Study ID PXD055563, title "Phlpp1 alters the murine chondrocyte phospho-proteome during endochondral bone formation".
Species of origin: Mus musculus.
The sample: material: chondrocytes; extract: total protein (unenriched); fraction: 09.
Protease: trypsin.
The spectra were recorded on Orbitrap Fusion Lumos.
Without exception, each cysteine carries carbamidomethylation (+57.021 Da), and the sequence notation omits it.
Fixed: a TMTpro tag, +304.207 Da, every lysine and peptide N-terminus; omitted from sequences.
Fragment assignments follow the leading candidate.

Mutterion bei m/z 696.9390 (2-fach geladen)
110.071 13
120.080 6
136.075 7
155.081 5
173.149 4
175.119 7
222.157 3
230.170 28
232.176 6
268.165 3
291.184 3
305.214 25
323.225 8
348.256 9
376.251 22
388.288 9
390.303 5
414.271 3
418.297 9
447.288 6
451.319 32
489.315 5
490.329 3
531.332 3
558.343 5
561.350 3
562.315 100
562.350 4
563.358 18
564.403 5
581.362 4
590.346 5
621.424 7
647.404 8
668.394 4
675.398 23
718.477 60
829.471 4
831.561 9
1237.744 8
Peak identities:
451.319	y1
564.403	y2
621.424	y3
718.477	y4
831.561	y5
376.251	b1
447.288	b2
562.315	b3
675.398	b4
829.471	b6
348.256	a1
647.404	a4
155.081	internal-PG
268.165	internal-IPG
305.214	whole tag
Likeliest peptide: AADIPGLK
Confidence: near certain, 99%
Calculated monoisotopic mass: 1391.8633 Da; Bond coverage: 7 of 7; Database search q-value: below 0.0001; From protein: Tenascin (Tnc, Q80YX1); Taxon: Mus musculus